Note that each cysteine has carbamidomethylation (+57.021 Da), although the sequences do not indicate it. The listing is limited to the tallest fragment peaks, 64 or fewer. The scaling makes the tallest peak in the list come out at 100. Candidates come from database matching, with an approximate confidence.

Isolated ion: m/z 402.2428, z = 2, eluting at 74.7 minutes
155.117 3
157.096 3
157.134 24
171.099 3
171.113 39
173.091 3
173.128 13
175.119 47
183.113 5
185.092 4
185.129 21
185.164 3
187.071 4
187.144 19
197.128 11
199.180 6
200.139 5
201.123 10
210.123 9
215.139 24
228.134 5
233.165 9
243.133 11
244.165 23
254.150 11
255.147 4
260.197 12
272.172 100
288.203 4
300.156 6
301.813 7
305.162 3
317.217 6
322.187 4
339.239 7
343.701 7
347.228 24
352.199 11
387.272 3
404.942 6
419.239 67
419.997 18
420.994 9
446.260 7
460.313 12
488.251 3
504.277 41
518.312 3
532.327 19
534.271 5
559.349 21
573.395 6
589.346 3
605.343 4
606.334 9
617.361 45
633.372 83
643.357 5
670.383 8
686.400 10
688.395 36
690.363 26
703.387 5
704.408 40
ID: VATLPFR
Probability: 99%
Mods: none
Backbone bonds with an ion: 6 of 6
Protein: Cell division protein FtsZ (ftsZ, O66809)
Protein's organism: Aquifex aeolicus
Observed mass: 802.471 Da
Peak annotations:
155.117 3 unknown
157.096 3 unknown
157.134 24 unknown
171.099 3 unknown
171.113 39 b2
173.091 3 unknown
173.128 13 unknown
175.119 47 y1
183.113 5 unknown
185.092 4 unknown
185.129 21 unknown
185.164 3 unknown
187.071 4 unknown
187.144 19 unknown
197.128 11 unknown
199.180 6 unknown
200.139 5 unknown
201.123 10 unknown
210.123 9 unknown
215.139 24 unknown
228.134 5 unknown
233.165 9 unknown
243.133 11 unknown
244.165 23 a3
254.150 11 b3-H2O
255.147 4 unknown
260.197 12 unknown
272.172 100 unknown
288.203 4 unknown
300.156 6 unknown
301.813 7 unknown
305.162 3 y2-NH3
317.217 6 unknown
322.187 4 y2
339.239 7 unknown
343.701 7 y6-H2O^2+
347.228 24 unknown
352.199 11 unknown
387.272 3 unknown
404.942 6 unknown
419.239 67 y3
419.997 18 unknown
420.994 9 unknown
446.260 7 unknown
460.313 12 unknown
488.251 3 unknown
504.277 41 unknown
518.312 3 unknown
532.327 19 y4
534.271 5 unknown
559.349 21 unknown
573.395 6 unknown
589.346 3 unknown
605.343 4 unknown
606.334 9 unknown
617.361 45 unknown
633.372 83 y5
643.357 5 unknown
670.383 8 unknown
686.400 10 y6-H2O
688.395 36 unknown
690.363 26 unknown
703.387 5 unknown
704.408 40 y6

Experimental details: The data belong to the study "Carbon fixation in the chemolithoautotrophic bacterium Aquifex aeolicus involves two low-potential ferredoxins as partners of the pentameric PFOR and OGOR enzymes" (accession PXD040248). Taxon: Aquifex aeolicus. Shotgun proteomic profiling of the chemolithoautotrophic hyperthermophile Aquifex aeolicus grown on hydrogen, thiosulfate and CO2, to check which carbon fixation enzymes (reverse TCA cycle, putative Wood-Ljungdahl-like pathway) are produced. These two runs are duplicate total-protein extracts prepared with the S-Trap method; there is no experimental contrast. Cells lysed, total soluble and membrane proteins solubilised in 5% SDS, trypsin digested on S-Trap micro columns; nano-LC C18 (EASY-spray) on Q Exactive Plus, top-10 data-dependent acquisition, Proteome Discoverer/Sequest search. Recorded for this sample: strain: VF5; material: cells; medium: SME mineral medium with thiosulfate under H2/CO2; time: late exponential phase; extract: total protein extract (5% SDS), S-Trap digestion. For digestion, trypsin was used. Method used for fragmentation: HCD.